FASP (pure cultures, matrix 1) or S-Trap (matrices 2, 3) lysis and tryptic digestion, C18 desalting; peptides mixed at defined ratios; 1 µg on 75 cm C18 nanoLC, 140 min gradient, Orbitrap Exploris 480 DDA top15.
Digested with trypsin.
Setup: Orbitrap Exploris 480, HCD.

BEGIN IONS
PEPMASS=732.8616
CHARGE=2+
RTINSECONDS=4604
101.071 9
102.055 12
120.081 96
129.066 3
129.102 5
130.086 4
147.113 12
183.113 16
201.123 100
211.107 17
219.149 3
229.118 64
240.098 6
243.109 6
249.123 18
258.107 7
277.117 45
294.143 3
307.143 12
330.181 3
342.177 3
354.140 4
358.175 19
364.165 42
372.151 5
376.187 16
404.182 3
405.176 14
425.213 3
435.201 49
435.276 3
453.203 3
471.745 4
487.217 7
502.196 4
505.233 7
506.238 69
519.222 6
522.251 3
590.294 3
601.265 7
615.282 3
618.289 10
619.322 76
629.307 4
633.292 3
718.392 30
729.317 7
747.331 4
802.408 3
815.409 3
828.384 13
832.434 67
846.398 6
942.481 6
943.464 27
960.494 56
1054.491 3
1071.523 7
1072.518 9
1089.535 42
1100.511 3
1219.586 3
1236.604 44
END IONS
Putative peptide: EVFEQNVLAAGC(cam)K, confident, 99%
Molecular formula: C63H101N17O21S
Mass error: +0.5 ppm
Matched intensity: 92%
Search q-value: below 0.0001
Matched peaks:
mz,ion
101.071,Imm-Q
102.055,a1
120.081,Imm-F
129.066,internal AG
129.102,y1-H2O
130.086,y1-NH3
147.113,y1
201.123,a2
211.107,b2-H2O
229.118,b2
240.098,internal EQ-H2O
243.109,internal QN
249.123,internal FE-CO
258.107,internal EQ
277.117,internal FE
307.143,y2
342.177,internal QNV
354.140,internal EQN-H2O
358.175,b3-H2O
364.165,y3
372.151,internal EQN
376.187,b3
405.176,internal FEQ
435.201,y4
487.217,b4-H2O
505.233,b4
506.238,y5
519.222,internal FEQN
615.282,b5-H2O
619.322,y6
633.292,b5
718.392,y7
729.317,b6-H2O
747.331,b6
815.409,y8-NH3
828.384,b7-H2O
832.434,y8
846.398,b7
943.464,y9-NH3
960.494,y9
1071.523,y10-H2O
1072.518,y10-H2O isotope
1089.535,y10
1219.586,y11-NH3
1236.604,y11